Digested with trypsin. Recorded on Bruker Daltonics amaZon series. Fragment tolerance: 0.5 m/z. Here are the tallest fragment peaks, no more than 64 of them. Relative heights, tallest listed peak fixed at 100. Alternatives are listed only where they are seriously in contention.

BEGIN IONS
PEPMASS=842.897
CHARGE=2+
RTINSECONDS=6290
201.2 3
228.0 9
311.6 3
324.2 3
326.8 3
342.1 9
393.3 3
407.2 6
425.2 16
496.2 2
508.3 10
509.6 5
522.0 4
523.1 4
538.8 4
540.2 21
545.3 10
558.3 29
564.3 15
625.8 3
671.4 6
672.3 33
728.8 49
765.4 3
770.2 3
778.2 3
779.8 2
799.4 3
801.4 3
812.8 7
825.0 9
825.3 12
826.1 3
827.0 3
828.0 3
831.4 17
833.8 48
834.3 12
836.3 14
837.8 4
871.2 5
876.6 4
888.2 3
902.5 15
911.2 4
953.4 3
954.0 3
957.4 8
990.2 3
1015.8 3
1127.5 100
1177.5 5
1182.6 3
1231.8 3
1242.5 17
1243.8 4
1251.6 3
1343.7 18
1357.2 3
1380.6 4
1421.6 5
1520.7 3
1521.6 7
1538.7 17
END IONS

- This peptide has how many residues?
  Length: 14 residues.

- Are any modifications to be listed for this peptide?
  Yes, as follows: carbamidomethylation on C9.

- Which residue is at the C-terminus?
  Lysine [K].

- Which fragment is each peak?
  1127.5	y9
728.8	y12 2+
833.8	parent-H2O 2+
672.3	y11 2+
558.3	b5
540.2	b5-H2O
1343.7	y11
1538.7	b13
831.4	y6
1242.5	y10
425.2	b4-H2O
902.5	y7
564.3	y9 2+
508.3	y4
342.1	b3
1521.6	b13-NH3
671.4	y5
1177.5	b10
1421.6	b12-H2O
765.4	b7-H2O
393.3	y3
324.2	b3-H2O
1520.7	b13-H2O
201.2	a2

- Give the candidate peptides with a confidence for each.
  EVITDPQAC[Carbamidomethyl]YDFVK (confident)

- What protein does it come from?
  ABC-type glycine betaine transport, periplasmic subunit (dsmv_1260, S7V971), residues 98 to 111.

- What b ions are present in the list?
  b3, b5, b10 and b13.

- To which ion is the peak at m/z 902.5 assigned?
  m/z 902.5 is labelled y7, which refers to the last 7 residues (ACYDFVK), charge 1+.

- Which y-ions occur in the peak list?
  y3, y4, y5, y6, y7, y9, y10, y11 and y12.